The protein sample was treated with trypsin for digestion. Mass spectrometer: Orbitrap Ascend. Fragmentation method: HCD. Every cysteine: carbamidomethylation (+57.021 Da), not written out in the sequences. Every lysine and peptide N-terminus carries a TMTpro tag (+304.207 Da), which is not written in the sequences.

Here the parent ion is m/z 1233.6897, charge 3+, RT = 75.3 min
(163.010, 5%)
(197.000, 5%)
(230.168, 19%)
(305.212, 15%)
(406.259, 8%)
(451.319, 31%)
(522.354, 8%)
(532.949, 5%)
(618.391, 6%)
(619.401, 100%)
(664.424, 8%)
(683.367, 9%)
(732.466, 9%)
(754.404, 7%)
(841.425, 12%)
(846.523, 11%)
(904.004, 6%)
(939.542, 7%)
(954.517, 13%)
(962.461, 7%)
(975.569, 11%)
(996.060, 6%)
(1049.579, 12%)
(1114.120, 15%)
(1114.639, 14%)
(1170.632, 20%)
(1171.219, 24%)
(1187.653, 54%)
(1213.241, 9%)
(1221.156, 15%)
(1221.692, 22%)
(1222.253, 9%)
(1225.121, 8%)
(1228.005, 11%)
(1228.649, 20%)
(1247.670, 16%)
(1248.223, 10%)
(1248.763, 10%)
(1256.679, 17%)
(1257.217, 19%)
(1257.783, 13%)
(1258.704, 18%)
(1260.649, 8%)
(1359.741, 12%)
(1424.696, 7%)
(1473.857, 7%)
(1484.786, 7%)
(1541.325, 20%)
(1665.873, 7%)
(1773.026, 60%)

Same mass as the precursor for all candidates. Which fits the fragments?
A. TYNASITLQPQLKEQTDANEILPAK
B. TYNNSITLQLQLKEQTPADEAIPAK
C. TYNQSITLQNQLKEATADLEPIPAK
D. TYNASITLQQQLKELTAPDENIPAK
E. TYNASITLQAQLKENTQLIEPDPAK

Answer: D, TYNASITLQQQLKELTAPDENIPAK. b and y ions that find a matching peak: 8 for A, 5 for B, 7 for C, 14 for D and 9 for E.

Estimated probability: 99%
Fragment ions: {"619.401": "y3", "1187.653": "y8", "451.319": "y1", "1170.632": "y8-17", "1257.217": "y17-18^2", "1258.704": "y9", "1114.120": "b14^2", "305.212": "whole tag", "954.517": "b6", "1359.741": "y10", "841.425": "b5", "1228.005": "precursor-17^3", "975.569": "y6", "846.523": "y5", "1248.223": "b17-17^2", "683.367": "b3", "406.259": "b1", "522.354": "y2", "754.404": "b4", "1665.873": "b12"}